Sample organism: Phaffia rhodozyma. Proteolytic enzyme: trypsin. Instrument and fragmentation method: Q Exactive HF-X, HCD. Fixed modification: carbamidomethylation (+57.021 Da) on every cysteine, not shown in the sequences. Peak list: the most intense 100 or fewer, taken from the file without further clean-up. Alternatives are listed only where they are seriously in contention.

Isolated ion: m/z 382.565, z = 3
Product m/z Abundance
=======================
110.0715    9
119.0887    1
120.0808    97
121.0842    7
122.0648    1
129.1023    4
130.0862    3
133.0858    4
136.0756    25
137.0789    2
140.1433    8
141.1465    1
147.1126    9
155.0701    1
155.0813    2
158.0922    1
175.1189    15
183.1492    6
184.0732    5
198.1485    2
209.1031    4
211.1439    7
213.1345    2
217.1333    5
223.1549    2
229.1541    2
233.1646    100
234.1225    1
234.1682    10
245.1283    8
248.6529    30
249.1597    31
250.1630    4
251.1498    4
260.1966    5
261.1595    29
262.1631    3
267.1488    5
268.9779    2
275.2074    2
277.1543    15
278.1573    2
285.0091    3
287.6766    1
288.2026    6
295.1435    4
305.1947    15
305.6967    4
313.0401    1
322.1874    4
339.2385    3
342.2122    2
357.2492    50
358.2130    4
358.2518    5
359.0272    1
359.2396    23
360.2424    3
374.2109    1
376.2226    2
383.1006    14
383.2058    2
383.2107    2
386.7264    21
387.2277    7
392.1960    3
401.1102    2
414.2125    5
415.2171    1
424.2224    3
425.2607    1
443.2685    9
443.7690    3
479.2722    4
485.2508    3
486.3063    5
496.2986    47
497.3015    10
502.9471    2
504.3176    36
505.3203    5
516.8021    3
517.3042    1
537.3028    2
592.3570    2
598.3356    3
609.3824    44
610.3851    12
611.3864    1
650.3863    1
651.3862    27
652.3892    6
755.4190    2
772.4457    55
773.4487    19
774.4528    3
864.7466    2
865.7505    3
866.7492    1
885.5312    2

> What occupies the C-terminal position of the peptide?
Arginine, symbol R.

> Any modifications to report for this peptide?
None.

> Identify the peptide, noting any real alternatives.
LFIYLHAIR 99%

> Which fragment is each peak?
H immonium (110.0715); F immonium (120.0808); F immonium iso1 (121.0842); Y immonium (136.0756); Y immonium iso1 (137.0789); y1-NH3 (158.0922); y1 (175.1189); internal HA (209.1031); internal LH-CO (223.1549); a2 (233.1646); a2 iso1 (234.1682); y4++ (248.6529); internal IY-CO (249.1597); internal IY-CO iso1 (250.1630); internal LH (251.1498); b2 (261.1595); b2 iso1 (262.1631); internal IY (277.1543); internal IY iso1 (278.1573); y2 (288.2026); y5++ (305.1947); y5++ iso1 (305.6967); internal LHA (322.1874); y3-NH3 (342.2122); y3 (359.2396); y3 iso1 (360.2424); y6++ (386.7264); y6++ iso1 (387.2277); internal YLH (414.2125); internal YLH iso1 (415.2171); internal FIY (424.2224); y7++ (443.2685); y7++ iso1 (443.7690); y4-NH3 (479.2722); internal YLHA (485.2508); y4 (496.2986); y4 iso1 (497.3015); y8++ (516.8021); y8++ iso1 (517.3042); b4 (537.3028); y5-NH3 (592.3570); y5 (609.3824); y5 iso1 (610.3851); y5 iso2 (611.3864); b5 (650.3863); y6-NH3 (755.4190); y6 (772.4457); y6 iso1 (773.4487); y6 iso2 (774.4528); y7 (885.5312)

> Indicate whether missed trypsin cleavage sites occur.
It has none.

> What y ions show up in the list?
y1, y2, y3, y4, y5, y6, y7 and y8.

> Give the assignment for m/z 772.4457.
The annotation at m/z 772.4457 is y6, which stands for the last 6 residues (YLHAIR), charge 1+.